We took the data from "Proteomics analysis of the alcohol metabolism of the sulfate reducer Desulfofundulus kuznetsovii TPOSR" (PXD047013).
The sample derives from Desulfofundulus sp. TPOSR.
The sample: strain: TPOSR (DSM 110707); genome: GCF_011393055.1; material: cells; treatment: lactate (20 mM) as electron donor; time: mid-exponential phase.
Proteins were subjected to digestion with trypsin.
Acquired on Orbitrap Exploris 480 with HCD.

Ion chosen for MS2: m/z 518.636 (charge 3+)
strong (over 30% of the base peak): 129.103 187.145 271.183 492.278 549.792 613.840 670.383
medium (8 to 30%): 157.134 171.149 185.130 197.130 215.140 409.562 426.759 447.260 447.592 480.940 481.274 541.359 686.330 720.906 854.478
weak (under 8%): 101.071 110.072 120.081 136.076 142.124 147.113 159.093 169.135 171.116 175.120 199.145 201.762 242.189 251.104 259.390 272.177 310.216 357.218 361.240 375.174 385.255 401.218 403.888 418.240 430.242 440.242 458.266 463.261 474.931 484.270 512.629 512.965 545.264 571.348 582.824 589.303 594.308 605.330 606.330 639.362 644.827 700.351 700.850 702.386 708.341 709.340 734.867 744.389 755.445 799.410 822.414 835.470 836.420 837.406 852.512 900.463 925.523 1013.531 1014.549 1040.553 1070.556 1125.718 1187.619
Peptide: ITIKDMPVDLRPR (prob. 99%)
Modified residues: none; Calculated monoisotopic mass: 1552.8759 Da; Explained intensity: 66%; Backbone bonds with an ion: 8 of 12; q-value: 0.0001; Measured neutral mass: 1552.886 Da; Residues whose order the peaks leave open: P7-D9, L10-P12
Fragment annotation:
| m/z | ion |
|---|---|
| 271.183 | y4²⁺ |
| 613.840 | y10²⁺ |
| 549.792 | y9²⁺ |
| 492.278 | y8²⁺ |
| 670.383 | y11²⁺ |
| 187.145 | a2 |
| 215.140 | b2 |
| 720.906 | y12²⁺ |
| 481.274 | y12³⁺ iso1 |
| 480.940 | y12³⁺ |
| 541.359 | y4 |
| 426.759 | y7²⁺ |
| 447.592 | y11³⁺ iso1 |
| 447.260 | y11³⁺ |
| 197.130 | b2-H2O |
| 409.562 | y10³⁺ |
| 175.120 | y1 |
| 512.965 | parent-NH3³⁺ |
| 512.629 | parent-H2O³⁺ |
| 702.386 | b6 |
| 1013.531 | b9 |
| 242.189 | internal IK |
| 852.512 | y7 |
| 310.216 | b3-H2O |
| 639.362 | y5-NH3 |
| 605.330 | y10-NH3²⁺ |
| 571.348 | b5 |
| 375.174 | internal KDM |
| 458.266 | internal TIKD |